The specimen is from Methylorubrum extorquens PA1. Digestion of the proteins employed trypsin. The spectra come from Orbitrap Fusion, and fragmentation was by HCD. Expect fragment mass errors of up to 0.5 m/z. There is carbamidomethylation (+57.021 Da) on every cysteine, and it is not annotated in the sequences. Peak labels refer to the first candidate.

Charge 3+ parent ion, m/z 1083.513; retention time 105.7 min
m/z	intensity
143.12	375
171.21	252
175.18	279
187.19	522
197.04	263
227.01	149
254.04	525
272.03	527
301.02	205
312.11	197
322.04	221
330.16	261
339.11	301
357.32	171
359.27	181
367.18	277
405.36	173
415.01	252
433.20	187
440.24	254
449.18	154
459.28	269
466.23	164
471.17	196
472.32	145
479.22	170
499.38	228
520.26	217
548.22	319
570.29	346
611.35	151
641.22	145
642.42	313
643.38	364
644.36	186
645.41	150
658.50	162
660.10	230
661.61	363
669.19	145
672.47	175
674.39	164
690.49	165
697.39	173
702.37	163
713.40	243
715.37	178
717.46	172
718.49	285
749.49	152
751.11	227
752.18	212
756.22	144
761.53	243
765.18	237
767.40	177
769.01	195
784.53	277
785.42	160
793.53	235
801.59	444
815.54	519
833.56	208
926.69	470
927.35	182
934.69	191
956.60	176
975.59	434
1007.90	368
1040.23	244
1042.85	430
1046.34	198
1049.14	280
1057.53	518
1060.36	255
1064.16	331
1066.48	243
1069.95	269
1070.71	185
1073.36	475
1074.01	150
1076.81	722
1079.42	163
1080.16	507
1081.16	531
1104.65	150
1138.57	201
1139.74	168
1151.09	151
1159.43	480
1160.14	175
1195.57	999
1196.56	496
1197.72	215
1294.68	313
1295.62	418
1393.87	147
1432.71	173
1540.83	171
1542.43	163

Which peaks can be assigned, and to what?
143.12: a2+, 171.21: b2+, 175.18: y1+, 272.03: b3+, 322.04: y2+, 357.32: a4+, 672.47: y6+, 697.39: y13++, 815.54: b8-H2O+, 833.56: b8+, 926.69: y17++, 975.59: y9+, 1138.57: y10+, 1139.74: y10+ 13C, 1159.43: y21++, 1195.57: y11+, 1196.56: y11+ 13C, 1294.68: y12+, 1393.87: y13+, 1432.71: y26++, 1540.83: y14+

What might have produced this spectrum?
AVTIDADFVGFTCPDVFVVGYGMDAAHAFR
How sure: very high

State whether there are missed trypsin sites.
Missed sites: 0.

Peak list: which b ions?
b2, b3 and b8.

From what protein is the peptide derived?
Hypoxanthine phosphoribosyltransferase (hpt, A0A2N9AQD2), residues 164 to 193.